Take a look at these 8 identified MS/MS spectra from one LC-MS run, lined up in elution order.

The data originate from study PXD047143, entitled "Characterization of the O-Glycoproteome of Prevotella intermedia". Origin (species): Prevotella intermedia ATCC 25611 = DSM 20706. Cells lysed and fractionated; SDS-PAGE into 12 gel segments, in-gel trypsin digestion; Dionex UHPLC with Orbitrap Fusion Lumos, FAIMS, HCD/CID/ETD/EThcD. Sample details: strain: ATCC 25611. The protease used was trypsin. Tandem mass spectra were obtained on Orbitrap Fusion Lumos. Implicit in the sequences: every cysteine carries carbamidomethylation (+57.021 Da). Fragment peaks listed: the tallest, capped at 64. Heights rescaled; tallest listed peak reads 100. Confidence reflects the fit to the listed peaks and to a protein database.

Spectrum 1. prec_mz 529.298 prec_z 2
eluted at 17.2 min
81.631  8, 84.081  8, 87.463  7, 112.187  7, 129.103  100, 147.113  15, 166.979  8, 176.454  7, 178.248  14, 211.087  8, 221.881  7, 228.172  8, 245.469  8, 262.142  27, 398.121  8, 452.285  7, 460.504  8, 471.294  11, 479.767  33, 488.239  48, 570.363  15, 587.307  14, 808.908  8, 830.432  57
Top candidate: VKDKVPEDK (99%)
Stretches of unproven order: D3-K4, P6-E7
Fragment ions: 84.081 (imm(K-NH3)), 129.103 (y1-H2O), 147.113 (y1), 228.172 (b2), 262.142 (y2), 471.294 (b4), 479.767 (y8++), 488.239 (y4), 570.363 (b5), 587.307 (y5), 830.432 (y7)

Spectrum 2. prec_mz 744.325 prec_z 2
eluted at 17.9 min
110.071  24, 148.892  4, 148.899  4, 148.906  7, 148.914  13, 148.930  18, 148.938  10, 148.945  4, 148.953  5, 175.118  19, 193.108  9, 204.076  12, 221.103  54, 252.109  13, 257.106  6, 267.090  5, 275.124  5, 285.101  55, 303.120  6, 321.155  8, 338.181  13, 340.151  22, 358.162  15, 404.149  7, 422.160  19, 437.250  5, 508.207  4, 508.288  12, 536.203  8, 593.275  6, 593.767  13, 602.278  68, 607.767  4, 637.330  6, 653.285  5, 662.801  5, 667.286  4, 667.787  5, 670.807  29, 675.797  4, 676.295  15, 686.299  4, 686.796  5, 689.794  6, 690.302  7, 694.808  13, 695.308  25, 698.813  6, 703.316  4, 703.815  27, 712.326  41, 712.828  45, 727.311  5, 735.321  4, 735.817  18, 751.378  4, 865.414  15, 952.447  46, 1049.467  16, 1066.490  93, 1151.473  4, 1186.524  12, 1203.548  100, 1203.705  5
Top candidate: M[Oxidation]HHNSNNEAVYR (99%)
Stretches of unproven order: none
Fragment ions: 110.071 (imm(H)), 175.118 (y1), 221.103 (b2-CH4SO), 252.109 (HN internal), 257.106 (a2), 267.090 (b2-H2O), 275.124 (HH internal), 285.101 (b2), 321.155 (y2-NH3), 338.181 (y2), 358.162 (b3-CH4SO), 404.149 (b3-H2O), 422.160 (b3), 437.250 (y3), 508.207 (a4), 508.288 (y4), 536.203 (b4), 593.275 (y10-H2O++), 593.767 (y10-NH3++), 602.278 (y10++), 637.330 (y5), 670.807 (y11++), 712.326 (precursor-CH4SO++), 712.828 (precursor-CH4SO++ isotope), 735.321 (precursor-H2O++), 735.817 (precursor-NH3++), 751.378 (y6), 865.414 (y7), 952.447 (y8), 1049.467 (y9-NH3), 1066.490 (y9), 1186.524 (y10-NH3), 1203.548 (y10)

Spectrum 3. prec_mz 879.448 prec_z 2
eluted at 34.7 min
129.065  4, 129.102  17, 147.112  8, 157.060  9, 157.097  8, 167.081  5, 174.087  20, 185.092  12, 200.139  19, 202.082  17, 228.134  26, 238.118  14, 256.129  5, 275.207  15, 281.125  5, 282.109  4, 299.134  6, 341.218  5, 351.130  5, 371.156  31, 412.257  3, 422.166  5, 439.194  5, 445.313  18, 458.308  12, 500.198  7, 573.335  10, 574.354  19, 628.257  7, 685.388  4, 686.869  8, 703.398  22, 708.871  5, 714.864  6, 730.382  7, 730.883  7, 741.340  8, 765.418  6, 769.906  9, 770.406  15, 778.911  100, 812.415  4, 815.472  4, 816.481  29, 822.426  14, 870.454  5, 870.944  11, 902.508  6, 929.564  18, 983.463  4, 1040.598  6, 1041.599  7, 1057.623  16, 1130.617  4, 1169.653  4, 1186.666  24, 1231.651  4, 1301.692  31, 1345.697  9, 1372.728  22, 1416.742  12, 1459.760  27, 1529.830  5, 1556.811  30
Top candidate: NSPSADEQLLEEGLKK (99%)
Stretches of unproven order: G13-L14
Fragment ions: 129.102 (y1-H2O), 147.112 (y1), 157.097 (SP-CO internal), 167.081 (SP-H2O internal), 174.087 (a2), 185.092 (SP internal), 202.082 (b2), 238.118 (PSA-H2O internal), 256.129 (PSA internal), 275.207 (y2), 281.125 (b3-H2O), 282.109 (b3-NH3), 299.134 (b3), 371.156 (PSAD internal), 439.194 (b5-H2O), 445.313 (y4), 500.198 (PSADE internal), 574.354 (y5), 628.257 (PSADEQ internal), 685.388 (y6-H2O), 686.869 (y12++), 703.398 (y6), 730.382 (y13++), 730.883 (y13++ isotope), 769.906 (y14-H2O++), 770.406 (y14-H2O++ isotope), 778.911 (y14++), 816.481 (y7), 822.426 (y15++), 929.564 (y8), 1040.598 (y9-NH3), 1041.599 (y9-NH3 isotope), 1057.623 (y9), 1186.666 (y10), 1301.692 (y11), 1372.728 (y12), 1459.760 (y13), 1556.811 (y14)

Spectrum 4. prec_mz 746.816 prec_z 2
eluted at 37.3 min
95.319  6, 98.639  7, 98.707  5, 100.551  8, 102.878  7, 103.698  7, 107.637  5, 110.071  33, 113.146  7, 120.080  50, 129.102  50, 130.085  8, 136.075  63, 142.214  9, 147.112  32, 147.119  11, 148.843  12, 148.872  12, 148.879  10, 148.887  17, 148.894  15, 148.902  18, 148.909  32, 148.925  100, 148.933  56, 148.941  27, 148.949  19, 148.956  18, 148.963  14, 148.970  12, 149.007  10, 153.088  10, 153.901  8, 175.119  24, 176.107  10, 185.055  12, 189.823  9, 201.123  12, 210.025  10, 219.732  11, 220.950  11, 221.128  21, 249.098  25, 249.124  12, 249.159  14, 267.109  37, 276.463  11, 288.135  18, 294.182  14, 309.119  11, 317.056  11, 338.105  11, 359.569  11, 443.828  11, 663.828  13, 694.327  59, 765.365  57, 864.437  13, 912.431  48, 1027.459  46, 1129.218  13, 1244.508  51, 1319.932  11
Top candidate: FTGCDFAGFNSNR (99%)
Stretches of unproven order: F1-T2, G3-C4, G8-N12
Fragment ions: 120.080 (imm(F)), 175.119 (y1), 221.128 (a2), 249.124 (b2), 288.135 (b3-H2O), 694.327 (y6), 765.365 (y7), 912.431 (y8), 1027.459 (y9), 1244.508 (y11)

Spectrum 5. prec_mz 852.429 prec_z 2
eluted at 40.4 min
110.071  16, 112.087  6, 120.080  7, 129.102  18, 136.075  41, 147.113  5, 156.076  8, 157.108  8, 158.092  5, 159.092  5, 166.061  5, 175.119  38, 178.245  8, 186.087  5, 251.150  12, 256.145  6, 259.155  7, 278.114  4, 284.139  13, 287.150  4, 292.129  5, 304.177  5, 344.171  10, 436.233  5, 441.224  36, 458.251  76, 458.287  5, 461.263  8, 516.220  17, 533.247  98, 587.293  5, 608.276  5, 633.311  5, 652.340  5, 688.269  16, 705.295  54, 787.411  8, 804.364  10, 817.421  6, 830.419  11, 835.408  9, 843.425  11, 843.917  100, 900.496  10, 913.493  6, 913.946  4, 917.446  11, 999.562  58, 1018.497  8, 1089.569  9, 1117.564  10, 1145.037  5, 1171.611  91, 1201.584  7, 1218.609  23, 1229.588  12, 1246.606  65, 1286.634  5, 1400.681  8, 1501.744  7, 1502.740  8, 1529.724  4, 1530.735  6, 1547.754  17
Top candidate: RFNDGDVITVEPWR (99%)
Stretches of unproven order: G5-D6, P12-W13
Fragment ions: 112.087 (imm(R-NH3)), 120.080 (imm(F)), 157.108 (y1-H2O), 158.092 (y1-NH3), 159.092 (imm(W)), 175.119 (y1), 256.145 (PW-CO internal), 284.139 (PW internal), 287.150 (b2-NH3), 304.177 (b2), 344.171 (y2-NH3), 441.224 (y3-NH3), 458.251 (y3), 516.220 (b4-NH3), 533.247 (b4), 587.293 (y4), 688.269 (b6-NH3), 705.295 (b6), 787.411 (y6), 804.364 (b7), 843.425 (precursor-H2O++), 843.917 (precursor-NH3++), 900.496 (y7), 917.446 (b8), 999.562 (y8), 1018.497 (b9), 1089.569 (a10), 1117.564 (b10), 1171.611 (y10), 1218.609 (a11), 1229.588 (b11-NH3), 1246.606 (b11), 1286.634 (y11), 1400.681 (y12), 1530.735 (y13-NH3), 1547.754 (y13)

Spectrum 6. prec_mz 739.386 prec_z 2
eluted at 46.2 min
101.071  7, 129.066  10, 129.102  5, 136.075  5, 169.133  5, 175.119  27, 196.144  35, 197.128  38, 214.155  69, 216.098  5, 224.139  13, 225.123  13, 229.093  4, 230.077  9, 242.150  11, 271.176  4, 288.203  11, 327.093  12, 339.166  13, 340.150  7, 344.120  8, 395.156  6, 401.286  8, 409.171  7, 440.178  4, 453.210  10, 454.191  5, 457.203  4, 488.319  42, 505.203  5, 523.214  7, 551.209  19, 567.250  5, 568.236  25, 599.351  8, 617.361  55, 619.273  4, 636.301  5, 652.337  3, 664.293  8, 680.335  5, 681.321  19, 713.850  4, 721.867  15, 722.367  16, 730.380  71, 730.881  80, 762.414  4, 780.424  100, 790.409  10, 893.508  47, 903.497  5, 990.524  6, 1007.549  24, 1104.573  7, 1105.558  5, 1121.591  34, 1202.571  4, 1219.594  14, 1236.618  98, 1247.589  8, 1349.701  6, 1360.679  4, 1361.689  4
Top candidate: QIDNNLYESLLR (99%)
Stretches of unproven order: none
Fragment ions: 101.071 (a1), 136.075 (imm(Y)), 175.119 (y1), 214.155 (a2), 224.139 (b2-H2O), 225.123 (b2-NH3), 229.093 (NN internal), 230.077 (DN internal), 242.150 (b2), 271.176 (y2-NH3), 288.203 (y2), 339.166 (b3-H2O), 340.150 (b3-NH3), 344.120 (DNN internal), 401.286 (y3), 453.210 (b4-H2O), 454.191 (b4-NH3), 457.203 (IDNN internal), 488.319 (y4), 567.250 (b5-H2O), 568.236 (b5-NH3), 599.351 (y5-H2O), 617.361 (y5), 680.335 (b6-H2O), 681.321 (b6-NH3), 730.380 (precursor-H2O++), 730.881 (precursor-H2O++ isotope), 762.414 (y6-H2O), 780.424 (y6), 893.508 (y7), 990.524 (y8-NH3), 1007.549 (y8), 1104.573 (y9-NH3), 1121.591 (y9), 1219.594 (y10-NH3), 1236.618 (y10), 1349.701 (y11)

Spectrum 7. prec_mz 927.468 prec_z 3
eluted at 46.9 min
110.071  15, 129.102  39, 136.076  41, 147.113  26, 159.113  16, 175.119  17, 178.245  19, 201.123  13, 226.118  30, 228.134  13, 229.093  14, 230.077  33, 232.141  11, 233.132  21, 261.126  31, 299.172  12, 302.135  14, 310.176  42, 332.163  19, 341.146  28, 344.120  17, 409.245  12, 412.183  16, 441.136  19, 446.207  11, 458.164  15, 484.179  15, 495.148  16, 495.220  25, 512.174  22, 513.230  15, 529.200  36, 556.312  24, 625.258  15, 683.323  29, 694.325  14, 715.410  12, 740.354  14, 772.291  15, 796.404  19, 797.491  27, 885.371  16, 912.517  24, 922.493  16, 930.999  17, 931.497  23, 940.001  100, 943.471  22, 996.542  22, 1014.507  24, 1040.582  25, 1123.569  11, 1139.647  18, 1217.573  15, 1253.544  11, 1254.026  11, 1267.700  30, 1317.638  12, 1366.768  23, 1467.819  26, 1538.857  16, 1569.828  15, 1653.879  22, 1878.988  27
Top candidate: NDNNALM[Oxidation]IPQDATVQVQDKIFVYK (99%)
Stretches of unproven order: N1-D2, L6-M7, P9-Q10, K19-I20
Fragment ions: 129.102 (y1-H2O), 136.076 (imm(Y)), 147.113 (y1), 201.123 (TV internal), 226.118 (PQ internal), 228.134 (VQ internal), 229.093 (NN internal), 230.077 (b2), 233.132 (LM[Oxidation]-CO internal), 261.126 (LM[Oxidation] internal), 299.172 (NAL internal), 310.176 (y2), 332.163 (ALM[Oxidation] internal), 341.146 (PQD internal), 344.120 (b3), 409.245 (y3), 412.183 (PQDA internal), 441.136 (b4-NH3), 446.207 (NALM[Oxidation] internal), 458.164 (b4), 512.174 (b5-NH3), 513.230 (PQDAT internal), 529.200 (b5), 556.312 (y4), 625.258 (b6-NH3), 772.291 (b7-NH3), 797.491 (y6), 885.371 (b8-NH3), 912.517 (y7), 930.999 (y16-H2O++), 931.497 (y16-H2O++ isotope), 940.001 (y16++), 996.542 (y17++), 1040.582 (y8), 1139.647 (y9), 1267.700 (y10), 1317.638 (b23++), 1366.768 (y11), 1467.819 (y12), 1538.857 (y13), 1653.879 (y14), 1878.988 (y16)

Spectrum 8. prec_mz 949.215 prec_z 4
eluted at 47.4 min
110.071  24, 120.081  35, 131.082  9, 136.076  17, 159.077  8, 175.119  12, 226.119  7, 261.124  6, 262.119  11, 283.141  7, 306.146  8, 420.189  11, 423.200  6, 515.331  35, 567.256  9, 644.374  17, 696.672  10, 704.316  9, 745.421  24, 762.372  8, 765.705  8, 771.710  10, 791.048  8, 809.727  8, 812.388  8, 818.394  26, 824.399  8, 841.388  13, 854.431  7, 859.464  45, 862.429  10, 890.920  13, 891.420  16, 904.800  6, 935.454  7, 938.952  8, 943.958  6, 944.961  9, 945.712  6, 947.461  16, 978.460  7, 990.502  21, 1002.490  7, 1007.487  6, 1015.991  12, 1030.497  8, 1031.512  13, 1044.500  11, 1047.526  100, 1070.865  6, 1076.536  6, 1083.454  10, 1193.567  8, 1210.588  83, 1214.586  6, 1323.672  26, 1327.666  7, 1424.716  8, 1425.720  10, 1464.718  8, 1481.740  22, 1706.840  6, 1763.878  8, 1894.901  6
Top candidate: SAFNFHTYDIDRVDVLHGPQGTLYGMNTEGGLIR (99%)
Stretches of unproven order: S1-A2, T7-D9, I10-D14, P19-Q20, G30-I33
Fragment ions: 110.071 (imm(H)), 120.081 (imm(F)), 131.082 (a2), 136.076 (imm(Y)), 159.077 (b2), 175.119 (y1), 226.119 (PQ internal), 262.119 (FN internal), 283.141 (GPQ internal), 306.146 (b3), 420.189 (b4), 515.331 (y5), 567.256 (b5), 644.374 (y6), 696.672 (b18+++), 704.316 (b6), 745.421 (y7), 771.710 (b20+++), 824.399 (b22+++), 841.388 (b14++), 859.464 (y8), 890.920 (b15++), 891.420 (b15++ isotope), 935.454 (b25+++), 938.952 (b16-NH3++), 944.961 (precursor-NH3++++), 947.461 (b16++), 990.502 (y9), 1007.487 (b17-NH3++), 1015.991 (b17++), 1030.497 (y10-NH3), 1044.500 (b18++), 1047.526 (y10), 1076.536 (y29+++), 1083.454 (b9), 1193.567 (y11-NH3), 1210.588 (y11), 1323.672 (y12), 1424.716 (y13), 1425.720 (y13 isotope), 1464.718 (y14-NH3), 1481.740 (y14), 1706.840 (y16), 1763.878 (y17)